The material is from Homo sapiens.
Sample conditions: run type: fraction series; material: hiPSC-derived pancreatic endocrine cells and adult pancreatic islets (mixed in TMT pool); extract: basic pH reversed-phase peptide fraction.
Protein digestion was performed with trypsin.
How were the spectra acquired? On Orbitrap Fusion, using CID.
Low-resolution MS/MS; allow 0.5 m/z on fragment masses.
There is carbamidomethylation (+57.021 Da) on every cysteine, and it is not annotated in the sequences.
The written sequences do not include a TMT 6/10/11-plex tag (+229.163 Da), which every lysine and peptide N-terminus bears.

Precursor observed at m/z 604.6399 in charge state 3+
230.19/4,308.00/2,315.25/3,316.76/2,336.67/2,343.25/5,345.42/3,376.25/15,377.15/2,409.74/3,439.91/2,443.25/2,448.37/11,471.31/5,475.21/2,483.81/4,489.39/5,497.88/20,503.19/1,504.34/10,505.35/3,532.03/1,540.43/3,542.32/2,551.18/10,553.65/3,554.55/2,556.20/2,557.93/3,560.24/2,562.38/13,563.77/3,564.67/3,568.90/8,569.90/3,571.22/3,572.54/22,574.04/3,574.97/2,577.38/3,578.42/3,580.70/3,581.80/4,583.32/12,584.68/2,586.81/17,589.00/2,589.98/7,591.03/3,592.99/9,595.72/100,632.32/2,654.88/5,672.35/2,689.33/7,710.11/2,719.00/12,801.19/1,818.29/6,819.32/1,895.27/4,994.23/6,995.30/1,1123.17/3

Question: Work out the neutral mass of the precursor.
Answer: 1810.898 Da = 3 × (m/z − 1.00728).

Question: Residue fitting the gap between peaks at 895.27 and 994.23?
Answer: The gap is 98.96, which matches valine (V), residue mass 99.07.

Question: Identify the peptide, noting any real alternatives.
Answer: {"EM[+15.9949]M[+15.9949]NQVEGQQK": "99%"}

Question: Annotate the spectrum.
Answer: 376.25 (y(1)+), 377.15 (y(1)+ iso1), 409.74 (y(5)++), 448.37 (b(5)++), 497.88 (b(6)++), 504.34 (y(2)+), 505.35 (y(2)+ iso1), 562.38 (b(7)++), 654.88 (b(9)++), 689.33 (y(4)+), 719.00 (b(10)++ or y(10)-NH3++), 818.29 (y(5)+), 819.32 (y(5)+ iso1), 895.27 (b(5)+), 994.23 (b(6)+), 995.30 (b(6)+ iso1)